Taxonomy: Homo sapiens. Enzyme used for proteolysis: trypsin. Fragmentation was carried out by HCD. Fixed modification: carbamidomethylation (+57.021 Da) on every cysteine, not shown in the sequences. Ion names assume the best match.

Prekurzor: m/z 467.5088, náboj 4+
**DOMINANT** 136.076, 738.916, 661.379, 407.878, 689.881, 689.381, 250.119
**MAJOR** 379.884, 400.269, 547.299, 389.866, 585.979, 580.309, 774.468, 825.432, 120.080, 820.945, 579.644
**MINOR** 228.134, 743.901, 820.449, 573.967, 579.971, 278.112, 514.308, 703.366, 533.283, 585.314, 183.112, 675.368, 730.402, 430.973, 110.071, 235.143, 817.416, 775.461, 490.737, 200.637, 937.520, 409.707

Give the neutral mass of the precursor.
Take the m/z, subtract 1.00728, multiply what remains by 4, and you get 1866.006 Da.

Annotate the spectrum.
400.269 (y3 +PRK), 200.637 (y3^2), 514.308 (y4 +N), 661.379 (y5 +F), 774.468 (y6 +I), 937.520 (y7 +Y), 689.381 (y10^2 +FRH), 738.916 (y11^2 +V), 820.449 (y12^2 +Y), 547.299 (y12^3), 585.314 (y13^3 +N), 228.134 (b2 +IN), 730.402 (y11-NH3^2), 250.119 (int. NY-CO), 278.112 (int. NY), 110.071 (imm. H), 120.080 (imm. F), 136.076 (imm. Y), 689.881 (y10^2 13C), 820.945 (y12^2 13C)

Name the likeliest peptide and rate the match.
INYVFRHYIFNPRK - secure, 99%

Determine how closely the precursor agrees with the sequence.
The mass error is +0.4 ppm, as the calculated m/z is 467.5086.

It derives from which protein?
UDP-glucose:glycoprotein glucosyltransferase 1 (UGGT1, Q9NYU2), residues 223 to 236.

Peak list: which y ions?
y3, y4, y5, y6, y7, y10, y11, y12 and y13.